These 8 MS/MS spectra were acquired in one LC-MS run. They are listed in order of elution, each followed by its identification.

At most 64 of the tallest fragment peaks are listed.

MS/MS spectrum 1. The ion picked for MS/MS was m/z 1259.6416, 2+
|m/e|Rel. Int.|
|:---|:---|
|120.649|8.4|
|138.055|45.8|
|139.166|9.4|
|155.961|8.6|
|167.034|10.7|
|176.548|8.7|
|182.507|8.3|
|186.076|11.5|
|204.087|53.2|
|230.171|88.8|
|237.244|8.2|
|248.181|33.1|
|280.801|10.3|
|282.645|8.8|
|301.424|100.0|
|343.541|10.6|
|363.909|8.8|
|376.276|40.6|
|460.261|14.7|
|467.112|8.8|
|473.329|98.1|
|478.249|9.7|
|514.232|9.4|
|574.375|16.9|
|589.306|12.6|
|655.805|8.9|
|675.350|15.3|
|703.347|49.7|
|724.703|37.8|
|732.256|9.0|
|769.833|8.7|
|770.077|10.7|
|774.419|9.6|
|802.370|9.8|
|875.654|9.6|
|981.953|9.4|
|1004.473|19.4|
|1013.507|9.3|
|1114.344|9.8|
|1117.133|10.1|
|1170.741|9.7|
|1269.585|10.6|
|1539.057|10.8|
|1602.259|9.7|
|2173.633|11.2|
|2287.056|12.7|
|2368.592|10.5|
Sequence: [TMT6plex]-TEENVSDGSPNAGTVEQTPK[TMT6plex]
Confidence: probable
Modified residues: a TMT 6/10/11-plex tag on the N-terminus and a TMT 6/10/11-plex tag on K20
Calculated monoisotopic mass: 2517.2600 Da
Bond coverage: 7 of 19
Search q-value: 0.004
Precursor neutral mass: 2517.269 Da
Explained peaks: {"230.171": "tag ion", "376.276": "y1", "460.261": "b2", "473.329": "y2", "574.375": "y3", "589.306": "b3", "675.350": "a4", "703.347": "b4", "1004.473": "b7"}

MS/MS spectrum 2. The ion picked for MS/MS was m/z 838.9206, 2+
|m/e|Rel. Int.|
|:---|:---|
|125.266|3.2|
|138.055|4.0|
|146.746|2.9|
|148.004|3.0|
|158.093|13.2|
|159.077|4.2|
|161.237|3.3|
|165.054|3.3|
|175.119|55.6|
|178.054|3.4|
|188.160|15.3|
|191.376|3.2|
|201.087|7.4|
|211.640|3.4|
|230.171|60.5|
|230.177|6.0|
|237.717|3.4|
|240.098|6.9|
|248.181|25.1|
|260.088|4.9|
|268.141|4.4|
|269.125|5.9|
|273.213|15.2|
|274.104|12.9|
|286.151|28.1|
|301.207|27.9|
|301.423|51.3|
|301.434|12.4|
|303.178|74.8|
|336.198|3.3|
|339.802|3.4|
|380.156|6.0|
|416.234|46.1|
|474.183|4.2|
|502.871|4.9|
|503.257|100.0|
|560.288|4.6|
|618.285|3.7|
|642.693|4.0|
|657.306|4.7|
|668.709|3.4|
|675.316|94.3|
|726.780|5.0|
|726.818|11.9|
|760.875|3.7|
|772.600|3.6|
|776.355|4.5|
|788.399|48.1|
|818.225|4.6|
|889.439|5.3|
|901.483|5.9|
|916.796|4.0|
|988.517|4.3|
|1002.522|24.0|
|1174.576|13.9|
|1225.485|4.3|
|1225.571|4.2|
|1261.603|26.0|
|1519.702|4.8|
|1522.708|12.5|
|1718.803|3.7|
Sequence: [TMT6plex]-ADGSDLISADAEQR
Confidence: secure
Modified residues: a TMT 6/10/11-plex tag on the N-terminus
Calculated monoisotopic mass: 1675.8216 Da
Bond coverage: 11 of 13
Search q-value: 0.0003
Precursor neutral mass: 1675.827 Da
Explained peaks: {"158.093": "y1-NH3", "159.077": "SA internal", "175.119": "y1", "201.087": "AE internal", "230.171": "tag ion", "260.088": "DGS internal", "273.213": "a1", "274.104": "SAD internal", "286.151": "y2-NH3", "301.207": "b1", "303.178": "y2", "416.234": "b2", "503.257": "y4", "560.288": "b4", "618.285": "y5", "657.306": "b5-H2O", "675.316": "b5", "776.355": "y7", "788.399": "b6", "889.439": "y8", "901.483": "b7", "988.517": "b8", "1002.522": "y9", "1174.576": "b10", "1261.603": "y12"}

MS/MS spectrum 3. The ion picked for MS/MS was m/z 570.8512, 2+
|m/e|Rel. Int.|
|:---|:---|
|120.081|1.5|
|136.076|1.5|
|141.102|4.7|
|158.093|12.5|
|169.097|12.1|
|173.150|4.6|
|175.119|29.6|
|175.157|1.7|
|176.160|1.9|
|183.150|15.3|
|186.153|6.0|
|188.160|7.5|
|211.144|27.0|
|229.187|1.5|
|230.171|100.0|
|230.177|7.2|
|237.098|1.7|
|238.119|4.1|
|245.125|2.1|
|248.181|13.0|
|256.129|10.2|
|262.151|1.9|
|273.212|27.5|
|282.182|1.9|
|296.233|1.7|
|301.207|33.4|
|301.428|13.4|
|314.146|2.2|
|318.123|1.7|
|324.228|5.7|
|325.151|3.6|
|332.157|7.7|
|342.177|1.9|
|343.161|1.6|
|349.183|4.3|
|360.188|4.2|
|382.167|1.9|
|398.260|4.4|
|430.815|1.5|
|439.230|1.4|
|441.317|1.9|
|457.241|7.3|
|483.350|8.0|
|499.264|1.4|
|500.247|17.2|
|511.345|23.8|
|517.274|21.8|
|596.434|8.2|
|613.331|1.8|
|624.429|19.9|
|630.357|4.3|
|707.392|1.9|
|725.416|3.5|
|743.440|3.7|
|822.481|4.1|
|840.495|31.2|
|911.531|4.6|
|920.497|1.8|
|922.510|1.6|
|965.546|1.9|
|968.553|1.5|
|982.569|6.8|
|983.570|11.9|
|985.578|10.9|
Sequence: [TMT6plex]-APLIPASSR
Confidence: secure
Modified residues: a TMT 6/10/11-plex tag on the N-terminus
Calculated monoisotopic mass: 1139.6865 Da
Bond coverage: 7 of 8
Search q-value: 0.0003
Precursor neutral mass: 1139.688 Da
Explained peaks: {"141.102": "PA-CO internal", "158.093": "y1-NH3", "169.097": "PA internal", "175.119": "y1", "183.150": "PL-CO internal", "211.144": "PL internal", "230.171": "tag ion", "238.119": "PAS-H2O internal", "245.125": "y2-NH3", "256.129": "PAS internal", "262.151": "y2", "273.212": "a1", "282.182": "IPA internal", "301.207": "b1", "324.228": "PLI internal", "332.157": "y3-NH3", "343.161": "PASS internal", "349.183": "y3", "398.260": "b2", "483.350": "a3", "499.264": "y5-H2O", "500.247": "y5-NH3", "511.345": "b3", "517.274": "y5", "596.434": "a4", "613.331": "y6-NH3", "624.429": "b4", "630.357": "y6", "743.440": "y7", "822.481": "y8-H2O", "840.495": "y8"}

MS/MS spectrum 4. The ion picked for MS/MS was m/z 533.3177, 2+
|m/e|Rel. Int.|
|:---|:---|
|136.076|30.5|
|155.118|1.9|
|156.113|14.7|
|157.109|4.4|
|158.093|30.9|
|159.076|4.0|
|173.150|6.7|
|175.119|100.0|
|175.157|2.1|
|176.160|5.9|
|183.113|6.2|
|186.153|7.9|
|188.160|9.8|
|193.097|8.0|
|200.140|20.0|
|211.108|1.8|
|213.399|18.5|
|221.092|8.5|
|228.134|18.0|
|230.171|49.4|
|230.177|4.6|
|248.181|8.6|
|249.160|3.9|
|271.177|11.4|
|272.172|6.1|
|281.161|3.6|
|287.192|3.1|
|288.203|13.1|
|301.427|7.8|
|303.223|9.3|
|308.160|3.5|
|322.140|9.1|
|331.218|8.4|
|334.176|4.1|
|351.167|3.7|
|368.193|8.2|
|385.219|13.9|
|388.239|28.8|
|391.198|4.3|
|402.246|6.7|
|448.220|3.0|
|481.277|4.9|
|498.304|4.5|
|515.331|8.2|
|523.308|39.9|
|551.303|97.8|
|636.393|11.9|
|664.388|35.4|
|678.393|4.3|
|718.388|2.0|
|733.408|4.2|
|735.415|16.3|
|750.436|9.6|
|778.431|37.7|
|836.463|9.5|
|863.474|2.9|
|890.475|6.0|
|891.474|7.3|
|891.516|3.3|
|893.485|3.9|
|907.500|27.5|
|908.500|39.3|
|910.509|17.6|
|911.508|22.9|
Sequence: [TMT6plex]-TGYLNLR
Confidence: secure
Modified residues: a TMT 6/10/11-plex tag on the N-terminus
Calculated monoisotopic mass: 1064.6181 Da
Bond coverage: 6 of 6
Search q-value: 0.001
Precursor neutral mass: 1064.621 Da
Explained peaks: {"136.076": "Y immonium", "157.109": "y1-H2O", "158.093": "y1-NH3", "175.119": "y1", "193.097": "GY-CO internal", "200.140": "LN-CO internal", "221.092": "GY internal", "228.134": "LN internal", "230.171": "tag ion", "271.177": "y2-NH3", "288.203": "y2", "303.223": "a1", "331.218": "b1", "334.176": "GYL internal", "385.219": "y3-NH3", "388.239": "b2", "391.198": "YLN internal", "402.246": "y3", "448.220": "GYLN internal", "498.304": "y4-NH3", "515.331": "y4", "523.308": "a3", "551.303": "b3", "636.393": "a4", "664.388": "b4", "678.393": "y5", "718.388": "y6-NH3", "735.415": "y6", "750.436": "a5", "778.431": "b5", "891.516": "b6"}

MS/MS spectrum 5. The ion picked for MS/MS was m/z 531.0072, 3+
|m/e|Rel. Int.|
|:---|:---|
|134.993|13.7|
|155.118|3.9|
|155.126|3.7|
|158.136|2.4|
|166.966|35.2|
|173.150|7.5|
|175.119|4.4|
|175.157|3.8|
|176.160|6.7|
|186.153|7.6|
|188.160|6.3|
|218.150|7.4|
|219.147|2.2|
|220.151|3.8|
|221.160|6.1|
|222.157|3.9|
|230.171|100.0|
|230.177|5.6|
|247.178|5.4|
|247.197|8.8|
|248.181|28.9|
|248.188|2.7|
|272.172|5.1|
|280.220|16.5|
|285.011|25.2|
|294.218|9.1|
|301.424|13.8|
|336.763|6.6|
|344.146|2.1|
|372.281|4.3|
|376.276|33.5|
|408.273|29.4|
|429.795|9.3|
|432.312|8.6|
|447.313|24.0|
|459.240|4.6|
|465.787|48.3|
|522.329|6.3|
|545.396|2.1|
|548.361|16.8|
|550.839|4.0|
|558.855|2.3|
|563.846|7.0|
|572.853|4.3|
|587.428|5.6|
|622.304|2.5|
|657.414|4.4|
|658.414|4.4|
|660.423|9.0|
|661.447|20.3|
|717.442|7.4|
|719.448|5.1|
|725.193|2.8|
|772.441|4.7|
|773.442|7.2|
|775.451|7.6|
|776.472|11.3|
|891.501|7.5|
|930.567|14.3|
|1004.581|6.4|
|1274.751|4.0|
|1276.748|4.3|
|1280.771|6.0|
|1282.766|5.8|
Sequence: [TMT6plex]-K[TMT6plex]IDDLTAK[TMT6plex]
Confidence: secure
Modified residues: a TMT 6/10/11-plex tag on the N-terminus, a TMT 6/10/11-plex tag on K1 and a TMT 6/10/11-plex tag on K8
Calculated monoisotopic mass: 1589.9961 Da
Bond coverage: 7 of 7
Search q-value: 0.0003
Precursor neutral mass: 1590.000 Da
Explained peaks: {"230.171": "tag ion", "294.218": "b1^2+", "344.146": "IDD internal", "376.276": "y1", "408.273": "b3^2+", "447.313": "y2", "465.787": "b4^2+", "522.329": "b5^2+", "548.361": "y3", "563.846": "b6-H2O^2+", "572.853": "b6^2+", "587.428": "b1", "661.447": "y4", "776.472": "y5", "891.501": "y6", "930.567": "b4", "1004.581": "y7"}

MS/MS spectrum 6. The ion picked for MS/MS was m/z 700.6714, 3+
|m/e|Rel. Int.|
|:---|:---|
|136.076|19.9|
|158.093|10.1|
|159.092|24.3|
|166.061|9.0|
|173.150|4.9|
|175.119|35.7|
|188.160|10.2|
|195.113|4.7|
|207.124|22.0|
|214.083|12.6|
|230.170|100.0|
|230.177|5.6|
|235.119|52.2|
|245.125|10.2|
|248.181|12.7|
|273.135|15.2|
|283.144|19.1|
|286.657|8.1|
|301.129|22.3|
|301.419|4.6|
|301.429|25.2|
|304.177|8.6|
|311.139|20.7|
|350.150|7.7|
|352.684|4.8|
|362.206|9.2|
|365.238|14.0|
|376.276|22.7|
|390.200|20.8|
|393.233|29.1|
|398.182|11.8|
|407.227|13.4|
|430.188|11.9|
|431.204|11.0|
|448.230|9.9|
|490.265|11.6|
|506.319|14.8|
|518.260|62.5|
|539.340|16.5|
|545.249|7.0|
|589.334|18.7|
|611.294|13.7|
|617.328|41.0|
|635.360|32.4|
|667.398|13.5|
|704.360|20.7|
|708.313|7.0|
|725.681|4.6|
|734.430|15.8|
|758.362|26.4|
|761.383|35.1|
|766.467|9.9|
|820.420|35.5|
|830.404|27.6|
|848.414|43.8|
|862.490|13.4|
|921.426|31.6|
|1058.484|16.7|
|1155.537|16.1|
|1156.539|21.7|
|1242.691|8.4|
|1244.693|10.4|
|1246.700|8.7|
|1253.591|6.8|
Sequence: [TMT6plex]-C[Carbamidomethyl]QVSGSPPHYFYWSR
Confidence: secure
Modified residues: a TMT 6/10/11-plex tag on the N-terminus and carbamidomethylation on C1
Calculated monoisotopic mass: 2098.9886 Da
Bond coverage: 13 of 14
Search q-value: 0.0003
Precursor neutral mass: 2098.992 Da
Explained peaks: {"136.076": "Y immonium", "158.093": "y1-NH3", "159.092": "W immonium", "175.119": "y1", "195.113": "PP internal", "207.124": "PH-CO internal", "230.170": "tag ion", "235.119": "PH internal", "245.125": "y2-NH3", "273.135": "HY-CO internal", "283.144": "YF-CO internal", "301.129": "HY internal", "311.139": "YF internal", "350.150": "YW internal", "362.206": "a1", "390.200": "b1", "398.182": "PHY internal", "431.204": "y3-NH3", "448.230": "y3", "490.265": "a2", "518.260": "b2", "545.249": "PHYF internal", "589.334": "a3", "611.294": "y4", "617.328": "b3", "704.360": "b4", "708.313": "PHYFY internal", "758.362": "y5", "761.383": "b5", "820.420": "a6", "830.404": "b6-H2O", "848.414": "b6", "921.426": "y6", "1058.484": "y7", "1155.537": "y8", "1156.539": "y8 13C"}

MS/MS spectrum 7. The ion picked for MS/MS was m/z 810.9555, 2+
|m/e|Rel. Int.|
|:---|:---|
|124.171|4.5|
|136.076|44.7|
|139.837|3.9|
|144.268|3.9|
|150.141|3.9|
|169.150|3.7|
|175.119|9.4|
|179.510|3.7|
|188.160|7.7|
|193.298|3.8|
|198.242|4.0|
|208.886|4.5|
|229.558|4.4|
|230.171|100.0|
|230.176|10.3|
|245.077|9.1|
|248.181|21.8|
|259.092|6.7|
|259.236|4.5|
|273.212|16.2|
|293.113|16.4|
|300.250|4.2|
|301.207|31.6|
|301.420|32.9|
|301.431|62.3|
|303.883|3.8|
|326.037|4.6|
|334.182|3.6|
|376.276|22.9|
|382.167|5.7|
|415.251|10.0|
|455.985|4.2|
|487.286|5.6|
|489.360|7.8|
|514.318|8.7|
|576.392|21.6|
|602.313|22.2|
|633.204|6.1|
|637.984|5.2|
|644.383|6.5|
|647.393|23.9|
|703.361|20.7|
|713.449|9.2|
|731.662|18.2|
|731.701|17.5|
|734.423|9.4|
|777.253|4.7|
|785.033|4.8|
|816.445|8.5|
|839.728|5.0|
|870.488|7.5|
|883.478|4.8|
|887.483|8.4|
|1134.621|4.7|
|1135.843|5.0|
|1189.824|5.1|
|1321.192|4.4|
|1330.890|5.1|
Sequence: [TMT6plex]-AWDTLASPSSK[TMT6plex]
Confidence: secure
Modified residues: a TMT 6/10/11-plex tag on the N-terminus and a TMT 6/10/11-plex tag on K11
Calculated monoisotopic mass: 1619.8925 Da
Bond coverage: 8 of 10
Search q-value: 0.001
Precursor neutral mass: 1619.896 Da
Explained peaks: {"230.171": "tag ion", "273.212": "a1", "301.207": "b1", "376.276": "y1", "487.286": "b2", "602.313": "b3", "647.393": "y4", "703.361": "b4", "734.423": "y5", "816.445": "b5", "887.483": "b6", "1134.621": "y9"}

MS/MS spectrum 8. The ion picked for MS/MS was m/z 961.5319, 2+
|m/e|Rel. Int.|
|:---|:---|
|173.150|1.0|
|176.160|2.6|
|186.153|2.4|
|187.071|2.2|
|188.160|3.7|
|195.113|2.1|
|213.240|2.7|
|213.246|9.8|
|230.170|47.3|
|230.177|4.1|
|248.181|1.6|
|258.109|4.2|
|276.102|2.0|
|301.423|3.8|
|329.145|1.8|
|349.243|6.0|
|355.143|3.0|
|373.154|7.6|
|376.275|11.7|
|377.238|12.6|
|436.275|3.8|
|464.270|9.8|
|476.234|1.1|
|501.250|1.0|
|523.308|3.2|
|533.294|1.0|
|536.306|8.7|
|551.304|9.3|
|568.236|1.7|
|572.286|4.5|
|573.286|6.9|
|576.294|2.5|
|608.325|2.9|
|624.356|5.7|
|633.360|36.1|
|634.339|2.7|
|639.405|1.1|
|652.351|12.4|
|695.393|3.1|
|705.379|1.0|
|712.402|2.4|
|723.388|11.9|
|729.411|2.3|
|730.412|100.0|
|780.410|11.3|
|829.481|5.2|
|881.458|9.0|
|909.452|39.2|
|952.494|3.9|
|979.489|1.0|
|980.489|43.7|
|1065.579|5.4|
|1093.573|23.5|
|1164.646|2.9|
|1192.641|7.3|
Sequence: [TMT6plex]-FSSTAGEALVPPC[Carbamidomethyl]K[TMT6plex]
Confidence: secure
Modified residues: a TMT 6/10/11-plex tag on the N-terminus, carbamidomethylation on C13 and a TMT 6/10/11-plex tag on K14
Calculated monoisotopic mass: 1921.0385 Da
Bond coverage: 13 of 13
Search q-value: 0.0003
Precursor neutral mass: 1921.049 Da
Explained peaks: {"187.071": "GE internal", "195.113": "PP internal", "230.170": "tag ion", "258.109": "AGE internal", "329.145": "AGEA internal", "349.243": "a1", "355.143": "PPC[Carbamidomethyl] internal", "376.275": "y1", "377.238": "b1", "436.275": "a2", "464.270": "b2", "523.308": "a3", "533.294": "b3-H2O", "536.306": "y2", "551.304": "b3", "624.356": "a4", "633.360": "y3", "634.339": "b4-H2O", "652.351": "b4", "695.393": "a5", "705.379": "b5-H2O", "712.402": "y4-H2O", "723.388": "b5", "730.412": "y4", "780.410": "b6", "829.481": "y5", "881.458": "a7", "909.452": "b7", "952.494": "a8", "980.489": "b8", "1065.579": "a9", "1093.573": "b9", "1164.646": "a10", "1192.641": "b10"}

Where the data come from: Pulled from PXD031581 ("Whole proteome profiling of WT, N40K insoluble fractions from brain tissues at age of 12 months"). Origin (species): Mus musculus. Hippocampus extracted with RIPA; insoluble pellet in 8 M urea/2% SDS, in-gel digestion, TMT labeling, basic pH RP-HPLC into 80 fractions, 2.5 h C18 nanoLC gradient, Q Exactive HF data-dependent MS/MS. Recorded for this sample: run type: fraction series; material: hippocampus; time: 12 months of age; extract: RIPA-insoluble fraction (8 M urea, 2% SDS); tmt mix: wild type and N40K transgenic; fraction: 15. Protease: trypsin. Run on Q Exactive HF, fragmented with HCD.